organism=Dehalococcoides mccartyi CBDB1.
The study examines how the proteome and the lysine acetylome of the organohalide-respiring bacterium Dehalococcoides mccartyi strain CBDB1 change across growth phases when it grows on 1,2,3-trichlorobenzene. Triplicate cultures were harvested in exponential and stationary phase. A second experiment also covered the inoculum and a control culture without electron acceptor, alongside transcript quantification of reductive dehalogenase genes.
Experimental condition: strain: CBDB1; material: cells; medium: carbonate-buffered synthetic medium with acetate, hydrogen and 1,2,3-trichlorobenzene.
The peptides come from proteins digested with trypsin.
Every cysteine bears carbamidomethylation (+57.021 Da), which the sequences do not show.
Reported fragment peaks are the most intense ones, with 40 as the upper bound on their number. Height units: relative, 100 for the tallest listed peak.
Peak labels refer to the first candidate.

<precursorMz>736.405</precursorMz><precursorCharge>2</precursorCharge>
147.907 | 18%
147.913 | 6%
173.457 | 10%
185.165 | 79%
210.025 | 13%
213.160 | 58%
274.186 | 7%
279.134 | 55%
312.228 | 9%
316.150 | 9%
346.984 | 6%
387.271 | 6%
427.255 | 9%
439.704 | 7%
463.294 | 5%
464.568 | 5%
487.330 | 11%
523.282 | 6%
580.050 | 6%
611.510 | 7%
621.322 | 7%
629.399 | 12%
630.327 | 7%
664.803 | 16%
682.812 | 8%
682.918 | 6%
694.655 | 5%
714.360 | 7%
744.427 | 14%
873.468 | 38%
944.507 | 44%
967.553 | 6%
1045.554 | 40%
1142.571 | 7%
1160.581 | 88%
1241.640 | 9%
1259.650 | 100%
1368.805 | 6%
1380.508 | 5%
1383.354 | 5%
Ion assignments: 274.186 = y2; 387.271 = y3; 629.399 = y5; 744.427 = y6; 873.468 = y7; 944.507 = y8; 1045.554 = y9; 523.282 = y9^2; 1160.581 = y10; 1259.650 = y11; 630.327 = y11^2; 213.160 = b2; 312.228 = b3; 427.255 = b4; 1142.571 = y10-H2O; 1241.640 = y11-H2O; 621.322 = y11-H2O^2; 185.165 = a2; 316.150 = internal-VDT
Candidate peptides:
  VIVDTAEDEIIVR [99%]
Backbone bonds with an ion: 9 of 12
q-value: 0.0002
Species: Dehalococcoides mccartyi
Measured neutral mass: 1470.795 Da